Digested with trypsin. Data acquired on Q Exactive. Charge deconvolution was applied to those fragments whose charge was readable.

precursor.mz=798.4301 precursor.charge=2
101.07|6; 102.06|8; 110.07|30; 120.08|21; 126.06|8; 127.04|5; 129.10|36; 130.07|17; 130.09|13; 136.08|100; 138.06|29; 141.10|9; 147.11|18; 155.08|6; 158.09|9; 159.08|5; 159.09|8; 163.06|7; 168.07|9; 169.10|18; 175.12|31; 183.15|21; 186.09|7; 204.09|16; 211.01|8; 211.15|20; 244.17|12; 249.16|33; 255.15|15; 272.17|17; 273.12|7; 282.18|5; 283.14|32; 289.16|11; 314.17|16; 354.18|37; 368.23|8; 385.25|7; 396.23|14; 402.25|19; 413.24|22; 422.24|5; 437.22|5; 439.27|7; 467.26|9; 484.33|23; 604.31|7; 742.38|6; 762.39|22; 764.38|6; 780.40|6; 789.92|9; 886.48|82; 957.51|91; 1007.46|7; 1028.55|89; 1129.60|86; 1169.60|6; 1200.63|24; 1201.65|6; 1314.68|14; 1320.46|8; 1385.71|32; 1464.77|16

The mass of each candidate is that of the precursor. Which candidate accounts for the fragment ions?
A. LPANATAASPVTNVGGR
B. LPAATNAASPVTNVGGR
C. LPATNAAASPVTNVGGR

LPANATAASPVTNVGGR, choice A.

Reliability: firm
Peak labels: 957.51 (y10), 1028.55 (y11), 1129.60 (y12), 886.48 (y9), 354.18 (int. PANA), 283.14 (int. PAN), 1385.71 (y15), 175.12 (y1), 1200.63 (y13), 183.15 (a2), 211.15 (b2), 169.10 (int. PA), 1464.77 (y16-H2O), 1314.68 (y14), 396.23 (b4), 289.16 (y3), 789.92 (precursor-NH3²⁺), 158.09 (y1-NH3), 467.26 (b5), 141.10 (int. PA-CO), 368.23 (a4), 186.09 (int. AN), 439.27 (a5), 780.40 (b9-NH3), 159.08 (int. AS), 282.18 (b3)